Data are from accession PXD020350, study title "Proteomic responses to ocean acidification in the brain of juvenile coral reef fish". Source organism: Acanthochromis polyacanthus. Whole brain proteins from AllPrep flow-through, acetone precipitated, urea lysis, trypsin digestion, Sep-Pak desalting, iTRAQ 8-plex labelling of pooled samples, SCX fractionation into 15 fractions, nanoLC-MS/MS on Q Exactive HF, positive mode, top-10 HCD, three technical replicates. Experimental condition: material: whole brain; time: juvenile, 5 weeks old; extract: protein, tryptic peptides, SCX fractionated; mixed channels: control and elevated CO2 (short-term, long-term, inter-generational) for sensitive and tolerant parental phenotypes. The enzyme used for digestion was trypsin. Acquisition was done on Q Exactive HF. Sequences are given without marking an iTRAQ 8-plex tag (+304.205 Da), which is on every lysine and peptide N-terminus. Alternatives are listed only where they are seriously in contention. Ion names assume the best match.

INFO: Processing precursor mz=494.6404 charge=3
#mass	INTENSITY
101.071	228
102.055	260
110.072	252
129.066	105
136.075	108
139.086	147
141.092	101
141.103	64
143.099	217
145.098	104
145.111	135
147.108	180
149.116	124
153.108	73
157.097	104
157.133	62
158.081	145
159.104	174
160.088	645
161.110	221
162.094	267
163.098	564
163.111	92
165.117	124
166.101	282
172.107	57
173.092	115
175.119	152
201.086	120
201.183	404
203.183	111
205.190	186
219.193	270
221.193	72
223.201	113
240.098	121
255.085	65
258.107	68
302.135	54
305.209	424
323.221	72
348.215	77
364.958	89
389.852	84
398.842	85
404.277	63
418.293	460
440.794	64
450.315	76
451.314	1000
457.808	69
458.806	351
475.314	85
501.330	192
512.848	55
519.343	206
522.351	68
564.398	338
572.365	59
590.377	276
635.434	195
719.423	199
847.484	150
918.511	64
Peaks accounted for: y1 (451.314), b1 (418.293), intact tag (305.209), y2 (564.398), b3 (590.377), imm(E) (102.055), imm(Q) (101.071), b2 (519.343), b4 (719.423), y3 (635.434), b2-H2O (501.330), b5 (847.484), b6 (918.511), b3-H2O (572.365), internal TAE (302.135)
Potential peptides: {"ITAEQALK": "90%", "ITAQEALK": "5%"}
Mass error: -5.4 ppm; Share of listed intensity explained: 36%; Bond coverage: 7 of 7; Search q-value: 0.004; Neutral mass: 1480.899 Da; Order not shown by the fragments: none